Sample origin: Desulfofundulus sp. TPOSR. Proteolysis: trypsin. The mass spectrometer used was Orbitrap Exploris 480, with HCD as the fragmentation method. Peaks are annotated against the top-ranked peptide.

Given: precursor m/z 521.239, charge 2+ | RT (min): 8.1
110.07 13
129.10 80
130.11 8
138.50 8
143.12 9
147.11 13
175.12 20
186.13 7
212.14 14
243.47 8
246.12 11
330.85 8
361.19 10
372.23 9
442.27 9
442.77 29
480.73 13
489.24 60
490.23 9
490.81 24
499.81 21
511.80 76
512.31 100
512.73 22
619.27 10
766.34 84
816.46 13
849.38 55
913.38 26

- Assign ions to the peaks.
  y1+ +R 175.12
y3+ +GE 361.19
y4+ +E 490.23
y5+ +E 619.27
y6+ +F 766.34
y7+ +M(ox) 913.38
y7-CH4SO+ 849.38
b2-CH4SO+ 212.14
parent-CH4SO++ 489.24
parent-NH3++ 512.73

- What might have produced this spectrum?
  {"KM(ox)FEEGER": "99%"}

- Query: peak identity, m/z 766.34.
  m/z: 766.34 | Ion: y6+ | Description: the last 6 residues (FEEGER), charge 1+

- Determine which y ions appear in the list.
  y1, y3, y4, y5, y6 and y7.

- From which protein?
  Pyridoxal phosphate-dependent aminotransferase (GFC01_11830, A0A6N7IS50, Desulfofundulus thermobenzoicus), residues 19 to 26.